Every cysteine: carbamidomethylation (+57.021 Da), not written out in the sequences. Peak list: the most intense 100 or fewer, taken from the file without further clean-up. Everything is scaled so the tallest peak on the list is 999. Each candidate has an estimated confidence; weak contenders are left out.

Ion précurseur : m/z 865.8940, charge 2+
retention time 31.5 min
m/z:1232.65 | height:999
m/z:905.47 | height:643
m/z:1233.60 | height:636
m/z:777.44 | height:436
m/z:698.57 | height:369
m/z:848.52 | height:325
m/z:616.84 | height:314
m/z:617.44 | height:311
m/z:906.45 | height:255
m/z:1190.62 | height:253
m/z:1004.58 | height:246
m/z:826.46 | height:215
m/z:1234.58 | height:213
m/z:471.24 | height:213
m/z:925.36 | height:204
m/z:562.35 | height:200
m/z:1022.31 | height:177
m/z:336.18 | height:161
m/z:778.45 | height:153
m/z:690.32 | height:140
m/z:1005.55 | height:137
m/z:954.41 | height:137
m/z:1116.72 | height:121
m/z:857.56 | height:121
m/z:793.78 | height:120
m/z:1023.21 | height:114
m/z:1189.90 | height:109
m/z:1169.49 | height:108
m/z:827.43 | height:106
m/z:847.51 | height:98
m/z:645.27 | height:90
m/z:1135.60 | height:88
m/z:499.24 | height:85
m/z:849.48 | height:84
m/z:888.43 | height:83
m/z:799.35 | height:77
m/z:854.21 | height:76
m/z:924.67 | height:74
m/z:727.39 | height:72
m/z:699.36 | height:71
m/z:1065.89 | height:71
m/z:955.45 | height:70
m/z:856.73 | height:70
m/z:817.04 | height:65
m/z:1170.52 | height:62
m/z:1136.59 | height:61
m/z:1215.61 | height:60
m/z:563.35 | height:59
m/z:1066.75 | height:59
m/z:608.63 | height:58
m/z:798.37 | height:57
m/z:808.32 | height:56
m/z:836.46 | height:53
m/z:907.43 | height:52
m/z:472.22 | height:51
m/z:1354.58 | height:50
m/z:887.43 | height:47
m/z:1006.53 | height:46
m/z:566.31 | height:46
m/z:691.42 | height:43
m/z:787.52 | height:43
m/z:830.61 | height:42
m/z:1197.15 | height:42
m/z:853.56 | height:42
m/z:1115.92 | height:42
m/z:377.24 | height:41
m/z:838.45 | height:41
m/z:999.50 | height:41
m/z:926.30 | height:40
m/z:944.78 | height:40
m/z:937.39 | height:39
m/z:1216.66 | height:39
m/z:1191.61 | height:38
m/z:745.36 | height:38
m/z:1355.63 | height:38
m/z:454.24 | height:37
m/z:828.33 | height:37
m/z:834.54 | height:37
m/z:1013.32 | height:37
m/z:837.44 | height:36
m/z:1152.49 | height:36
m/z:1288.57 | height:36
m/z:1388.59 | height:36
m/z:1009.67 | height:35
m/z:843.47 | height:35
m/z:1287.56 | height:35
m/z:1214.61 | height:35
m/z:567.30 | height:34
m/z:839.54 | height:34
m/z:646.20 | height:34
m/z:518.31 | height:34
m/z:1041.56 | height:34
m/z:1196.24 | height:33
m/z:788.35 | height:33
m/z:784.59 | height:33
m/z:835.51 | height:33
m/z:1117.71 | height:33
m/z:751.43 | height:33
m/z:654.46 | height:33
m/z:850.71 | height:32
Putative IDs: {"YGDYPMVQSQGQTTR": "secure, 99%"}
Matched intensity: 60%
Backbone bonds with an ion: 9 of 14
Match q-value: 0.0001
Protein match: aspartate--tRNA ligase (CHLRE_06g279150v5, A8J1X8)
Location: 69-83
Organism: Chlamydomonas reinhardtii
Observed mass: 1729.773 Da
Assigned peaks: 336.18 b3, 377.24 y3, 471.24 a4, 499.24 b4, 562.35 y5, 563.35 y5 isotope, 616.84 y11++, 690.32 y6, 691.42 y6 isotope, 698.57 y12++, 727.39 b6, 777.44 y7, 778.45 y7 isotope, 798.37 a7, 808.32 b7-H2O, 826.46 b7, 827.43 b7 isotope, 887.43 y8-H2O, 888.43 y8-NH3, 905.47 y8, 906.45 y8 isotope, 937.39 b8-NH3, 954.41 b8, 955.45 b8 isotope, 1004.58 y9, 1005.55 y9 isotope, 1041.56 b9, 1135.60 y10, 1136.59 y10 isotope, 1152.49 b10-NH3, 1169.49 b10, 1170.52 b10 isotope, 1214.61 y11-H2O, 1215.61 y11-NH3, 1216.66 y11-NH3 isotope, 1232.65 y11, 1233.60 y11 isotope, 1354.58 b12, 1355.63 b12 isotope

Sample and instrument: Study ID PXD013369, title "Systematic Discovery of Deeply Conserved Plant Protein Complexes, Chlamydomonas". The sample material stems from Chlamydomonas reinhardtii. The protease used was trypsin. Method used for fragmentation: CID. Fragment masses are of low resolution, good to about 0.5 m/z.